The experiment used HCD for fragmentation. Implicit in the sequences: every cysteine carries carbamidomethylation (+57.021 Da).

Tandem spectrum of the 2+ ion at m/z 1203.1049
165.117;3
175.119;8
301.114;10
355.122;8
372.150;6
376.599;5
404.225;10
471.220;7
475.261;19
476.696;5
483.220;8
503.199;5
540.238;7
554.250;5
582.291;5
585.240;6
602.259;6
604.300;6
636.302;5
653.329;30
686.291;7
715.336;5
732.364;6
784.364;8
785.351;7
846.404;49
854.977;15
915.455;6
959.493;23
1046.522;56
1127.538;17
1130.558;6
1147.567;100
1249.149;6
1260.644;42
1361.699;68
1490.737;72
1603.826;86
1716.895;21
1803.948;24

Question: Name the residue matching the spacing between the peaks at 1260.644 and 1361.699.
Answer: The gap amounts to 101.055; the matching residue is threonine (T) at residue mass 101.048.

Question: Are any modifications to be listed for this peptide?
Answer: No reportable modification.

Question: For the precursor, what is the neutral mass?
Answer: In daltons, 2404.195, from (m/z − 1.00728) × 2.

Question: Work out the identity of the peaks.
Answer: y1 175.119 | internal-AND 301.114 | internal-NQE 372.150 | y4 404.225 | b5 471.220 | y5 475.261 | b6-NH3 585.240 | b6 602.259 | y6 604.300 | y7-NH3 715.336 | y7 732.364 | b8-H2O 784.364 | b8-NH3 785.351 | y8 846.404 | b9 915.455 | y9 959.493 | y10 1046.522 | b11-H2O 1127.538 | y11-NH3 1130.558 | y11 1147.567 | y12 1260.644 | y13 1361.699 | y14 1490.737 | y15 1603.826 | y16 1716.895 | y17 1803.948

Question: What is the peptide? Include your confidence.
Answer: VANDAMSILETITSLNQEASAAR
Probability: 0.99

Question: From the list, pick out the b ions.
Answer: b5, b6 and b9.

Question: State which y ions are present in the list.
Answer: y1, y4, y5, y6, y7, y8, y9, y10, y11, y12, y13, y14, y15, y16 and y17.